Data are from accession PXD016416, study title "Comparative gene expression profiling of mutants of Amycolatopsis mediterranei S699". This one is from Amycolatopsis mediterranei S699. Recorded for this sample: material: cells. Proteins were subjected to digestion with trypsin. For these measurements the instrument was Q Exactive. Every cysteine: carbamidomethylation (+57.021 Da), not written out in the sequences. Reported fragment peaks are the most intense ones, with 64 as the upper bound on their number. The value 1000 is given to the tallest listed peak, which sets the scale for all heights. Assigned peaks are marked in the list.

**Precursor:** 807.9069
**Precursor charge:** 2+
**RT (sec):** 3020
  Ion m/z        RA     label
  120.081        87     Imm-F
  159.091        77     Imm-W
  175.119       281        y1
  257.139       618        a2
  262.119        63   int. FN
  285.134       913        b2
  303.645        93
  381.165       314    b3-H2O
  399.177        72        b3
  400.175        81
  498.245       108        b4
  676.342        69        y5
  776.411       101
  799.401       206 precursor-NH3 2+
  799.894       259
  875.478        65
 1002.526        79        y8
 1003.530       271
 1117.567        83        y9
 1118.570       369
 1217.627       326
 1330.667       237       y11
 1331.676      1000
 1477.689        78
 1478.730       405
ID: HFNVDQVVSWVER
Confidence: 0.99
PTMs: none
Molecular formula: C73H107N21O21
Calculated monoisotopic mass: 1613.7950 Da
Cleavages seen: 6 of 12
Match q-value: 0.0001
Protein: Pyrophosphate--fructose 6-phosphate 1-phosphotransferase (pfp, Q9AGC0)
Location: 195-207
Taxon: Amycolatopsis mediterranei
Order not shown by the fragments: H1-F2, Q6-V8, S9-E12